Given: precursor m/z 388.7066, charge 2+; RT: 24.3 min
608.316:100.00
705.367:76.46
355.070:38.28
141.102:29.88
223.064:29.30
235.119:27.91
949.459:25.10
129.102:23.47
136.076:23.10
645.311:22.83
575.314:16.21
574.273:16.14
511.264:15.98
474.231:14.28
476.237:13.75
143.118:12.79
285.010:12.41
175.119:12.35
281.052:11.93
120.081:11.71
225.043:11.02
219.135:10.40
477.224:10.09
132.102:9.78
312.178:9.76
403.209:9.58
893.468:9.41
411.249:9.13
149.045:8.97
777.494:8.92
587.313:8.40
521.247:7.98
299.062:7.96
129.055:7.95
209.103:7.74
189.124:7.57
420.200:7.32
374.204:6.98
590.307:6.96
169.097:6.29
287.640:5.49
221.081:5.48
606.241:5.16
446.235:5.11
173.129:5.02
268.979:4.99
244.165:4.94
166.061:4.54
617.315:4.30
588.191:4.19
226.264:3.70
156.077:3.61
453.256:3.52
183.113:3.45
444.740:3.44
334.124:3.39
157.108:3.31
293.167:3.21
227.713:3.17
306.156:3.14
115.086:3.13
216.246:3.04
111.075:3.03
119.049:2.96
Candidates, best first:
1. APPHAGGGI (confidence 0.99)
Modified residues: none
Chemical formula: C34H53N11O10
Calculated mass: 775.3977 Da
Error: +1.2 ppm
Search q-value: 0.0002
Neutral mass: 775.399 Da
Interpreted peaks:
y_1 132.10
y_2 189.12
y_5 374.20
y_6 511.26
y_7 608.32
y_8 705.37
b_2 169.10
b_4 403.21
b_8 645.31
a_2 141.10
a_8 617.32
internal PHA 306.16
internal PHAGG 420.20
internal PHAGGG 477.22

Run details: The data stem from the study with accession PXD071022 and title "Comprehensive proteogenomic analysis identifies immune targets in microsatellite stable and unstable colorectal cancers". Sample origin: Homo sapiens. Enzyme: none (no digestion step). What were the spectra measured on? Orbitrap Ascend.